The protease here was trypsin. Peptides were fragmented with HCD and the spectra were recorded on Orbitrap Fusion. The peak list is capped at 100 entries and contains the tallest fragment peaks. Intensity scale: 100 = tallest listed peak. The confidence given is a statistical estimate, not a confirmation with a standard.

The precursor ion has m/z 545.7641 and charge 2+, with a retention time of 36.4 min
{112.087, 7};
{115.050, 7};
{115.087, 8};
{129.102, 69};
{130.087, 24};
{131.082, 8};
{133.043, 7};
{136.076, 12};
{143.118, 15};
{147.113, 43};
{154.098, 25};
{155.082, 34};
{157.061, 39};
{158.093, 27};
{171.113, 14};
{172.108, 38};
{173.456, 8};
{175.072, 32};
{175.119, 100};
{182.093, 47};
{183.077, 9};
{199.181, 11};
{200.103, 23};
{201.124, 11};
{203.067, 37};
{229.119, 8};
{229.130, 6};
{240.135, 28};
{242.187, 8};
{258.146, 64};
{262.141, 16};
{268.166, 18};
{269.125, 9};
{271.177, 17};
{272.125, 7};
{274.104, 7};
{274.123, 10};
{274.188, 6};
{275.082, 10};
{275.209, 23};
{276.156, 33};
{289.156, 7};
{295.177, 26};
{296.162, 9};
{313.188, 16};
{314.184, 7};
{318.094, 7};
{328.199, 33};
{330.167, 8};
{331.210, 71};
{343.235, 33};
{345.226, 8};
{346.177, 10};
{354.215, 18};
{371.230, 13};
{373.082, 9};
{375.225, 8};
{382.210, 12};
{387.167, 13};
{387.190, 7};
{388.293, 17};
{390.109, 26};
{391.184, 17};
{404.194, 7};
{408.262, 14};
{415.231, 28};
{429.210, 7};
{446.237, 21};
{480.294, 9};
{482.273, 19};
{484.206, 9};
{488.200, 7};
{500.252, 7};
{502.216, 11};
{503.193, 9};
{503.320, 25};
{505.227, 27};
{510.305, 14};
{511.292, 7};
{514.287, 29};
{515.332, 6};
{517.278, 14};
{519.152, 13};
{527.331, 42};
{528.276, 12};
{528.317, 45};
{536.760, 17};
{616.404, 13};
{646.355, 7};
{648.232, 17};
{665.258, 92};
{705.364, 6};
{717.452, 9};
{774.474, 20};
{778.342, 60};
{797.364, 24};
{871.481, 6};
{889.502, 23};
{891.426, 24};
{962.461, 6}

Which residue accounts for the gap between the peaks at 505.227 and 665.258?
The gap amounts to 160.031; the matching residue is cysteine (C) with carbamidomethylation at residue mass 160.031.

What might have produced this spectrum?
* QAIIC[Carbamidomethyl]NDEK - 99%

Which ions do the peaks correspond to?
665.26 = y5, 129.10 = y1-18, 258.15 = y2-18, 778.34 = y6, 182.09 = b2-18, 147.11 = y1, 172.11 = a2, 276.16 = y2, 505.23 = y4, 295.18 = b3-18, 390.11 = int. C[Carbamidomethyl]ND, 891.43 = y7, 130.09 = y1-17, 797.36 = b7-18, 200.10 = b2, 536.76 = parent-18^2, 391.18 = y3, 648.23 = y5-17, 313.19 = b3, 408.26 = b4-18, 519.15 = int. C[Carbamidomethyl]NDE, 503.19 = int. IC[Carbamidomethyl]ND, 183.08 = b2-17, 296.16 = b3-17, 488.20 = y4-17, 133.04 = immonium C(cam), 962.46 = y8

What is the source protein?
site-specific DNA-methyltransferase (adenine-specific) (hsdM, D5RDS5), residues 514 to 522.

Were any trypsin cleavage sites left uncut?
No, none.